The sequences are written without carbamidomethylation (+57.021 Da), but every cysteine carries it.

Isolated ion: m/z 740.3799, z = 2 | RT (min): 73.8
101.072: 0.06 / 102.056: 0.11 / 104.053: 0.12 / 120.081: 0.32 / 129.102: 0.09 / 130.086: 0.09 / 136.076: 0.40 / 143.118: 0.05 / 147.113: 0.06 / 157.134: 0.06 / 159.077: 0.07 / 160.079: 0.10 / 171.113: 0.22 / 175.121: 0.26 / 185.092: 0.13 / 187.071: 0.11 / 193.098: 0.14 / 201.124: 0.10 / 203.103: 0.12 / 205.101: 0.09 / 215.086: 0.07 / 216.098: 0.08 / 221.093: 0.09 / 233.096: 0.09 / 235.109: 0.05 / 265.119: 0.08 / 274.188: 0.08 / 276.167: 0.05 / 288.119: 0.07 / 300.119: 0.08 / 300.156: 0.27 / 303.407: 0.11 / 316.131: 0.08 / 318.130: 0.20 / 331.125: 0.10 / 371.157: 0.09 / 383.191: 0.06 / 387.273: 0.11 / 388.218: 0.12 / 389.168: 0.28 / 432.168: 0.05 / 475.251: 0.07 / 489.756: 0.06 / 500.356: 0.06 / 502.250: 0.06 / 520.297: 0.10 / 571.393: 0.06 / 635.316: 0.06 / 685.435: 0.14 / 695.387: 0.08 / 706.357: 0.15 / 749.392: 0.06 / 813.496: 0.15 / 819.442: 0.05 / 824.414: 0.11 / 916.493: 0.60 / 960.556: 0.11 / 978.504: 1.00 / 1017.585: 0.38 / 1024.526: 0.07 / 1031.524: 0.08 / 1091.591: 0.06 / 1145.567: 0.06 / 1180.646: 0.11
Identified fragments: 175.121 = y1+; 695.387 = y5+; 978.504 = y8+; 489.756 = y8++; 1091.591 = y9+; 203.103 = b2+; 318.130 = b3+; 389.168 = b4+; 502.250 = b5+; 185.092 = b2-H2O+; 300.119 = b3-H2O+; 371.157 = b4-H2O+; 288.119 = internal TDA; 102.056 = Imm-E; 120.081 = Imm-F; 136.076 = Imm-Y
Match: TTDALPGEFPYLR
Est. probability: 99%
Other possibilities: -
Molecular formula: C68H102N16O21 | Share of listed intensity explained: 39% | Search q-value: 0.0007 | Neutral mass: 1478.745 Da
Likely also present: LGEYGFQNAILVR (2+), giving 171.113 = b2+; 274.188 = y2+; 300.156 = b3+; 387.273 = y3+; 500.356 = y4+; 571.393 = y5+; 685.435 = y6+; 813.496 = y7+; 1017.585 = y9+; 1180.646 = y10+

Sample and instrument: Peptides were produced with trypsin as the protease. Which fragmentation method? HCD.